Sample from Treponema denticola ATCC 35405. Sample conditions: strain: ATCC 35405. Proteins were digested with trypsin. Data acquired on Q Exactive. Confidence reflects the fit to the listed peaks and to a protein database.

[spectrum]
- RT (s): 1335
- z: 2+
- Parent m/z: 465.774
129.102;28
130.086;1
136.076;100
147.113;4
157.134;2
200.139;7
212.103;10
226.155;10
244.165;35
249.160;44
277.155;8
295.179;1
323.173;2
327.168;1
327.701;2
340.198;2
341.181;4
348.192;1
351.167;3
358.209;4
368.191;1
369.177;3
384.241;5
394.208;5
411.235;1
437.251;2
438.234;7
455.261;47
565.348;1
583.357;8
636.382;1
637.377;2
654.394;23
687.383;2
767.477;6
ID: YLAKPNPK
How sure: very high
Close rivals: none
Formula: C44H71N11O11
Calculated mass: 929.5335 Da
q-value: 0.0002
From protein: Ornithine cyclodeaminase (arcB, Q73J22)
Protein positions: 125-132
Taxon: Treponema denticola
Assignments: y1 at 147.113, y2 at 244.165, y3 at 358.209, y4 at 455.261, y5 at 583.357, y6 at 654.394, y6^2+ at 327.701, y7 at 767.477, y7^2+ at 384.241, b2 at 277.155, b3 at 348.192, b6 at 687.383, y1-18 at 129.102, y1-17 at 130.086, y2-18 at 226.155, y3-18 at 340.198, y3-17 at 341.181, y4-18 at 437.251, y4-17 at 438.234, a2 at 249.160, AK internal at 200.139, PN internal at 212.103, AKPN internal at 411.235, imm(Y) at 136.076